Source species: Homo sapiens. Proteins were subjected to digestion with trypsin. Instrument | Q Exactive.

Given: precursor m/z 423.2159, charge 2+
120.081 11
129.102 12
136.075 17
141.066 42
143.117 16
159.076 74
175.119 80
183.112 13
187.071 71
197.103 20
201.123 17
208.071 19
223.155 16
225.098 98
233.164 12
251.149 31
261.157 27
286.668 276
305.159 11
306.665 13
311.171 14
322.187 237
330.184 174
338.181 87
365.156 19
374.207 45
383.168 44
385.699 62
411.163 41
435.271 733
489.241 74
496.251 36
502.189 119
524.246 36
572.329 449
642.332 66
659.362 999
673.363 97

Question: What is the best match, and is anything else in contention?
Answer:
* GESHLFR [secure, 99%]

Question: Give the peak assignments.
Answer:
120.081: F immonium
159.076: a2
175.119: y1
187.071: b2
197.103: int(SH-CO)
223.155: int(HL-CO)
225.098: int(SH)
233.164: int(LF-CO)
251.149: int(HL)
261.157: int(LF)
286.668: y4(2+)
305.159: y2-NH3
322.187: y2
330.184: y5(2+)
338.181: int(SHL)
383.168: a4
385.699: y6-H2O(2+)
411.163: b4
435.271: y3
496.251: a5
524.246: b5
572.329: y4
642.332: y5-NH3
659.362: y5

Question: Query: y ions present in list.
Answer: y1, y2, y3, y4 and y5.